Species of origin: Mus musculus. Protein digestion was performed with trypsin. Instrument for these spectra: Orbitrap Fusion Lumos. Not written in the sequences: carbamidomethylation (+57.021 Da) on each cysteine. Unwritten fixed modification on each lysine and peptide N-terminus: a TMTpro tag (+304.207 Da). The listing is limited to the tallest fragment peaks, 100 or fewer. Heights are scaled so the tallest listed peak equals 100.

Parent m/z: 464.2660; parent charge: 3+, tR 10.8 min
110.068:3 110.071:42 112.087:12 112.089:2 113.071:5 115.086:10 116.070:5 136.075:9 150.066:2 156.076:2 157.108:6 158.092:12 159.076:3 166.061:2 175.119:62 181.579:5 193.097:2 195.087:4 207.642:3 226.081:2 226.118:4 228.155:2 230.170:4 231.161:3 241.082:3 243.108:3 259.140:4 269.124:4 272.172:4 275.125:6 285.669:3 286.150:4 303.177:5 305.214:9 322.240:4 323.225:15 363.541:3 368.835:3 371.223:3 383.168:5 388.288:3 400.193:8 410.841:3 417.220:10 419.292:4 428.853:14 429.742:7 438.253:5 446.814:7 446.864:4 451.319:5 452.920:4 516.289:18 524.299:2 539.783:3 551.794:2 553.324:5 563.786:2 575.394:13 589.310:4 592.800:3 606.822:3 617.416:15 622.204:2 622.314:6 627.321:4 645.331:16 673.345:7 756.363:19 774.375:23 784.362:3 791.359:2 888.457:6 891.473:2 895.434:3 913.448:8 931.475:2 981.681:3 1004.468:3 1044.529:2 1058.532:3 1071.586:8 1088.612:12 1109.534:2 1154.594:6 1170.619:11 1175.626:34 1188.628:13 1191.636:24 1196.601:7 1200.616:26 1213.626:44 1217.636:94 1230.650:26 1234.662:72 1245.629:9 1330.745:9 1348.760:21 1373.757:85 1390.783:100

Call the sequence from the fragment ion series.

In neutral form, the 3+ precursor at m/z 464.2660 has a mass of 1389.776 Da.

From the C-terminus, the y series, with water plus one proton (19.018) as its origin:
y1 175.119: +156.101 = R
y2 303.177: +128.058 = Q
y3 417.220: +114.043 = N
y4 516.289: +99.069 = V
y5 645.331: +129.042 = E
y6 774.375: +129.044 = E
From the end of the y ladder to the whole peptide (MH+): 616.41 = a gap consistent with R + R, after taking off the terminal +304.21

b series, N-terminal residue first, counted from a proton (1.007):
b2 617.416: +616.409 = a gap consistent with R + R, after taking off the terminal +304.21
b 1088.612: +471.196 = a stretch that the mass alone does not identify
From the final b ion to the full peptide (MH+, water subtracted): 284.16 = maybe Q + R; order not shown

Putting the steps together: [gap 616.409]EEVNQR. This is not a full sequence.

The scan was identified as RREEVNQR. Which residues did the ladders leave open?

The gap of 616.409 is [TMTpro]-RR, calculated 616.409.
Total: 1389.776 Da calculated, 1389.776 Da from the precursor.

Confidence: almost certain, 99%
Assignments:
- 1390.78: precursor
- 175.12: y1
- 774.38: y6
- 756.36: y6-H2O
- 516.29: y4
- 645.33: y5
- 617.42: b2
- 1088.61: b6
- 158.09: y1-NH3
- 112.09: R-NH3 immonium
- 417.22: y3
- 305.21: cleaved tag
- 1071.59: b6-NH3
- 913.45: y7-NH3
- 400.19: y3-NH3
- 429.74: b4-NH3++
- 157.11: y1-H2O
- 438.25: b4++
- 303.18: y2
- 286.15: y2-NH3
- 627.32: y5-H2O
- 231.16: b1++